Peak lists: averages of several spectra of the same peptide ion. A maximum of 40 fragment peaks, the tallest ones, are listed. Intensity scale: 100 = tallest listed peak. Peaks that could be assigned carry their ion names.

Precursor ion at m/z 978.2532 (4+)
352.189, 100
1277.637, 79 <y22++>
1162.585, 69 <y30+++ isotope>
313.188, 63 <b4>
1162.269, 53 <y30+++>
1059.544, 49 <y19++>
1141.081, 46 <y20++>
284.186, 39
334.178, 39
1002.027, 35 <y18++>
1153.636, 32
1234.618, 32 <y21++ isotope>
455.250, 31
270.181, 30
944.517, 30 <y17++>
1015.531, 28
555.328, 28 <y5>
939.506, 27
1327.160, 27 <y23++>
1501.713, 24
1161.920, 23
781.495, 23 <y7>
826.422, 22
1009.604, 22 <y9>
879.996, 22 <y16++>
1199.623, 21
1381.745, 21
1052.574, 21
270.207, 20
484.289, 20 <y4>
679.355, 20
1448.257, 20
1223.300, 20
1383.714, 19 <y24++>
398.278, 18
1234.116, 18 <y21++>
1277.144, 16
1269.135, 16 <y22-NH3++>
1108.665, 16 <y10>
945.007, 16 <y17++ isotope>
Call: AGIALN(deam)DNFVKLVSWYDN(deam)ETGYSNKVLDLIAHISK [low, 45%] / AGIALNDN(deam)FVKLVSWYDN(deam)ETGYSNKVLDLIAHISK [low, 40%] / anything else [very low, 15%]
The peaks do not settle the modification site.
Organism: Escherichia coli

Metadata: This one is from Escherichia coli. Fragmentation used: HCD.